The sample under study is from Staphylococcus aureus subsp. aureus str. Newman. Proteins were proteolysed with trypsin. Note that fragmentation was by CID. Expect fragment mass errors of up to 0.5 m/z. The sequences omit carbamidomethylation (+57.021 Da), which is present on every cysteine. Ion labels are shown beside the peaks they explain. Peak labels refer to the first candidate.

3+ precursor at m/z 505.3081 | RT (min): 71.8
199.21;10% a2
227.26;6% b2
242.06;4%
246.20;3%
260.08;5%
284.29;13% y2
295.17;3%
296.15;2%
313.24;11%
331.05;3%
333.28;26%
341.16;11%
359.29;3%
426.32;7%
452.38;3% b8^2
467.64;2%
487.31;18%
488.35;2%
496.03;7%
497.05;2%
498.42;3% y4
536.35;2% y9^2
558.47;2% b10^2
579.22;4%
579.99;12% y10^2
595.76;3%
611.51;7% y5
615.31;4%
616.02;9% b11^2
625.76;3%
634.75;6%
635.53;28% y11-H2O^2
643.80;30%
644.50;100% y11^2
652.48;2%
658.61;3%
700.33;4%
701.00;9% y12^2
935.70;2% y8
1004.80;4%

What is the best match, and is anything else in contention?
* LLESK[Label:13C(6)15N(2)]PVQIVDVR[Label:13C(6)15N(4)]: 99%

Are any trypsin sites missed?
It has none.

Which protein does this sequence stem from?
Uncharacterized protein (NWMN_1650, A0A0H3K8U3), residues 13 to 25.

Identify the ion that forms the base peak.
m/z 644.50 is identified as y11^2, representing the last 11 residues (ESKPVQIVDVR), charge 2+.